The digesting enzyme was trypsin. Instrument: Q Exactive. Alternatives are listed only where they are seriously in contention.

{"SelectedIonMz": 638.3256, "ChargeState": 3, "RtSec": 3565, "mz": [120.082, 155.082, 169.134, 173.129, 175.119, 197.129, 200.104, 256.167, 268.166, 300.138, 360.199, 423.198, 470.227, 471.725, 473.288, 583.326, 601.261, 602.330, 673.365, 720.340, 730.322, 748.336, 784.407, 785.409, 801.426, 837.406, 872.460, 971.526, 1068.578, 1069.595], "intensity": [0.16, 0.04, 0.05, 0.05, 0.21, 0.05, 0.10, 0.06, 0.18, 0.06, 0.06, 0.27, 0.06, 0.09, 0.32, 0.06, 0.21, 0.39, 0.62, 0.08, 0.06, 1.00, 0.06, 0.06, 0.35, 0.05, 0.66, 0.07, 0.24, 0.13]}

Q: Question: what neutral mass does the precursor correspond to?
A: The value is 1911.955 Da, the product of (m/z − 1.00728) and 3.

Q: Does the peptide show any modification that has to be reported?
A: No, nothing to report.

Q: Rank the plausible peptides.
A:
- MPAVSDFPPVAQAEINAR (confidence 99%)

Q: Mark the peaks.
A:
| m/z | ion |
|---|---|
| 175.119 | y1 |
| 360.199 | y3 |
| 473.288 | y4 |
| 602.330 | y5 |
| 673.365 | y6 |
| 801.426 | y7 |
| 872.460 | y8 |
| 971.526 | y9 |
| 1068.578 | y10 |
| 583.326 | y11++ |
| 300.138 | b3 |
| 601.261 | b6 |
| 748.336 | b7 |
| 784.407 | y7-NH3 |
| 730.322 | b7-H2O |
| 720.340 | a7 |
| 169.134 | internal PV-CO |
| 197.129 | internal PV |
| 200.104 | internal AQ |
| 268.166 | internal PAV |
| 470.227 | internal PAVSD |
| 120.082 | imm(F) |

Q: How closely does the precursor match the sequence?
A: Theory gives m/z 638.3244; the error is then +1.9 ppm.